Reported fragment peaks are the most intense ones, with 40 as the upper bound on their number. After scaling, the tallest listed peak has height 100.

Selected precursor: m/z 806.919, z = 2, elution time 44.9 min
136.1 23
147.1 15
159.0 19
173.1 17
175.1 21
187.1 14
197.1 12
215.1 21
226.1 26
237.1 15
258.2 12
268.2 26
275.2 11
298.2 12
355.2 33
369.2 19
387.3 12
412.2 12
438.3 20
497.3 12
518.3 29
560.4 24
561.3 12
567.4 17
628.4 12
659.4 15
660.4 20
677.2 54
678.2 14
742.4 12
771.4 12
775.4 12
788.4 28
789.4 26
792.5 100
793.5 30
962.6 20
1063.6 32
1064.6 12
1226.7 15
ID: ATLTYTGLPQEYQK (confident, 99%)
Modifications: none
Intensity explained: 48%
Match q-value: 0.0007
Taxon: Trypanosoma brucei
Measured neutral mass: 1611.823 Da
Residues the ladder does not order: L3-T4, G7-L8, P9-Q10
Identified fragments: 136.1 (imm Y); 147.1 (y(1)); 173.1 (b(2)); 258.2 (a(3) or y(2)-NH3); 268.2 (b(3)-H2O); 275.2 (y(2)); 369.2 (b(4)-H2O); 387.3 (b(4)); 438.3 (y(3)); 567.4 (y(4)); 771.4 (y(13) 2+); 775.4 (y(6)-NH3); 792.5 (y(6)); 793.5 (y(6) 13C); 962.6 (y(8)); 1063.6 (y(9)); 1064.6 (y(9) 13C); 1226.7 (y(10))

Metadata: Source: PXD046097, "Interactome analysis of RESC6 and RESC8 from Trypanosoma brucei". Derived from Trypanosoma brucei. The study asks how the organizer protein RESC14 shapes protein interactions within the RNA editing substrate binding complex in Trypanosoma brucei mitochondria. RESC6 and RESC8 were TurboID-tagged in a RESC14 RNAi background, biotinylated mitochondrial proteins were pulled down with streptavidin, and the parental 29-13 cells served as the negative control. The sample: strain: procyclic form 29-13; material: mitochondrial extract; extract: streptavidin pulldown of biotinylated proteins; genotype: parental (no TurboID). The digest was prepared with trypsin. These are HCD spectra acquired on Orbitrap Fusion Lumos. The fragment scans are low resolution (about ±0.5 m/z).